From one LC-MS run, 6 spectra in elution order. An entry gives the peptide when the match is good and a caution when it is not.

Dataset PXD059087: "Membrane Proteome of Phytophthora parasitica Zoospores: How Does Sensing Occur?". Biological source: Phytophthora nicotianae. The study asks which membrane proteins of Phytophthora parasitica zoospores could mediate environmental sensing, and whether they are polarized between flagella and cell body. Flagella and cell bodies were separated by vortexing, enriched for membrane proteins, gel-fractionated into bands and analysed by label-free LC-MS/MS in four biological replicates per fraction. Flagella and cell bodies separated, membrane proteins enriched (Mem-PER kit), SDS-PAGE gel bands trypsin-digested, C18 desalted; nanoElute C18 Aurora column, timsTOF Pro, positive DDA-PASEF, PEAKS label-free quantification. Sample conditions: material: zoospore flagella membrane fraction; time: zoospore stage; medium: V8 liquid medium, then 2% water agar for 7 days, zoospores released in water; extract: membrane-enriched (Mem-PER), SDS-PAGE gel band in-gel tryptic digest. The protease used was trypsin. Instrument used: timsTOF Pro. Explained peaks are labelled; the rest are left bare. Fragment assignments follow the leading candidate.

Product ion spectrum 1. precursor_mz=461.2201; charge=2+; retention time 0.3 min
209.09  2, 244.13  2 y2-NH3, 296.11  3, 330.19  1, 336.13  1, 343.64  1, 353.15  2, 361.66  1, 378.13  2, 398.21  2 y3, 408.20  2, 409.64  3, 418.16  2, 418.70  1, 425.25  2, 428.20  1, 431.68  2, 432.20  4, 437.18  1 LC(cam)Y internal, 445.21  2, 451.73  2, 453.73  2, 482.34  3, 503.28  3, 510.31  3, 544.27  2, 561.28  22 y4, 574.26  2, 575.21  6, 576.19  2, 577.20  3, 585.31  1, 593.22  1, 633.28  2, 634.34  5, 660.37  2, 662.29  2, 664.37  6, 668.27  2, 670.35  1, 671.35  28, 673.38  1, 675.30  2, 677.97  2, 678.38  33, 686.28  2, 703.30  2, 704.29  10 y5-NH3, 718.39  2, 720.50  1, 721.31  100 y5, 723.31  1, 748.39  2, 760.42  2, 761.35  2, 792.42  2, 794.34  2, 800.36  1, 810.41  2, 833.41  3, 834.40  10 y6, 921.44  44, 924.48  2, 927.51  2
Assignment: SLC(cam)YHNK (more likely than not)

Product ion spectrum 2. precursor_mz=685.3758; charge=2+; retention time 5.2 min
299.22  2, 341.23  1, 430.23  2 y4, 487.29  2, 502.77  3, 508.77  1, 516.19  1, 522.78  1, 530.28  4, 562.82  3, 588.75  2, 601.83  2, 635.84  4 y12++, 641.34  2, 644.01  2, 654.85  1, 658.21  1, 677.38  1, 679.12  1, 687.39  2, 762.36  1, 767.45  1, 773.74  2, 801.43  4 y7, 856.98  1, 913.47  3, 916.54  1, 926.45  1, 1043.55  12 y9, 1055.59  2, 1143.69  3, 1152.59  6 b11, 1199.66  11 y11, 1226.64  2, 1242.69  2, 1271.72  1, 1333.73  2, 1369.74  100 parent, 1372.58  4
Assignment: VAGVIETNRPDAK (highly likely)
Modified residues: none
Calculated mass: 1368.7361 Da

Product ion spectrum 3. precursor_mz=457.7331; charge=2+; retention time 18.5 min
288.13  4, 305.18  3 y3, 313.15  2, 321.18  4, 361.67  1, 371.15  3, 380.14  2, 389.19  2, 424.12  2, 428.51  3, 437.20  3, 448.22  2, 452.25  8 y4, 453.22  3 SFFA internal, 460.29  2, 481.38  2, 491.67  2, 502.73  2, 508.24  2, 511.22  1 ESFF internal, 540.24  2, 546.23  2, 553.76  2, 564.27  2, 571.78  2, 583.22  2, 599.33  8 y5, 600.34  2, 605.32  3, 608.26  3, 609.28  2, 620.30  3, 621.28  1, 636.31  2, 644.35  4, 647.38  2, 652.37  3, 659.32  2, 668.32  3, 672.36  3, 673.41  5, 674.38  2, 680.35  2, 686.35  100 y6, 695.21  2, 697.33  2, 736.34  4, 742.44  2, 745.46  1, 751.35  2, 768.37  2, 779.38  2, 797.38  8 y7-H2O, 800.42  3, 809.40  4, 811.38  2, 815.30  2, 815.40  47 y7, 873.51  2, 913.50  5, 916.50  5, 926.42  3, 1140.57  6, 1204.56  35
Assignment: VESFFASK (highly likely)
Modified residues: none
Calculated mass: 913.4545 Da

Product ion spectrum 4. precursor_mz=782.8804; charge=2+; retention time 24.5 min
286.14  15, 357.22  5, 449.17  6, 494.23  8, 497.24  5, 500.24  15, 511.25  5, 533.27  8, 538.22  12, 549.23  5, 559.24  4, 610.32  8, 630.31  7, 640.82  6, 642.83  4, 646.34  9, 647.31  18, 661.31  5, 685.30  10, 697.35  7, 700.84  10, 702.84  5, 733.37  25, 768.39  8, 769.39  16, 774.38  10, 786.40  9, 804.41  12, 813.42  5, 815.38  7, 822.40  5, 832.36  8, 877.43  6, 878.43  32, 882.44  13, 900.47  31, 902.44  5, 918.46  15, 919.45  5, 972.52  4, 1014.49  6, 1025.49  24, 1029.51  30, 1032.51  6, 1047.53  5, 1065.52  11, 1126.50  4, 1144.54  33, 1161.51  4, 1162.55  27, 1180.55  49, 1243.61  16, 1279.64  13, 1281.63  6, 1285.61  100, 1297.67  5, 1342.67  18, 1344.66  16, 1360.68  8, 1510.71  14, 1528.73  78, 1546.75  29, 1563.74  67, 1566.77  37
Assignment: unknown

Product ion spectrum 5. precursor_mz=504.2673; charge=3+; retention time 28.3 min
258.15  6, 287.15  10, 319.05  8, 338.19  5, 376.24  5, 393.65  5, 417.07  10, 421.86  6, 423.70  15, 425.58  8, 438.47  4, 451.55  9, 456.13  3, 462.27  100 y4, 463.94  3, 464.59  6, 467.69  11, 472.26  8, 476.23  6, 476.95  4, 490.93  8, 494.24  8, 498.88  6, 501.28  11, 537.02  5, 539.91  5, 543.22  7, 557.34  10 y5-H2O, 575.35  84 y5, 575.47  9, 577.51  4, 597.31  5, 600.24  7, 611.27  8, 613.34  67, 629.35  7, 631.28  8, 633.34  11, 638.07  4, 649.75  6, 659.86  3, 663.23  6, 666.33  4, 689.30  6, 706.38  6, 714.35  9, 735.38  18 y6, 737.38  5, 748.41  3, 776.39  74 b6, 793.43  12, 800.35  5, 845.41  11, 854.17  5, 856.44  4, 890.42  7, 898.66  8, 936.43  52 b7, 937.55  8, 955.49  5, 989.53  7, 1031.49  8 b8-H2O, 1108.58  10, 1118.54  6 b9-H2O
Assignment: IRIDDYC(cam)LSLSR (more likely than not)

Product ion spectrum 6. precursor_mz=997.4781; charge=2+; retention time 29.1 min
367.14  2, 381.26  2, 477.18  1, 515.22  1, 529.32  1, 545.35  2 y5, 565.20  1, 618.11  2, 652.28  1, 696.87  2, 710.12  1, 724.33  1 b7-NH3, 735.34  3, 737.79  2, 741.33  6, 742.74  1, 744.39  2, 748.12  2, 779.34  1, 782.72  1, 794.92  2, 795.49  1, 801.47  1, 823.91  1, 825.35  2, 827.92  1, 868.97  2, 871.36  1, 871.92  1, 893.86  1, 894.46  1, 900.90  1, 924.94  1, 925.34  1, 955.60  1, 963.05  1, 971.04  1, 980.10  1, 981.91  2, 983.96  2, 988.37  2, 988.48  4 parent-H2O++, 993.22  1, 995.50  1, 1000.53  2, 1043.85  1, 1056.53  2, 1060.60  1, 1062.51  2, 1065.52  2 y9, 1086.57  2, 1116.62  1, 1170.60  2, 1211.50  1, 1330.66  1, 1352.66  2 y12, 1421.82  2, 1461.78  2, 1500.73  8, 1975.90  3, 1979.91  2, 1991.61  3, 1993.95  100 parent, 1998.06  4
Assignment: LNDNGQVTSDEEFTGVLR (about even)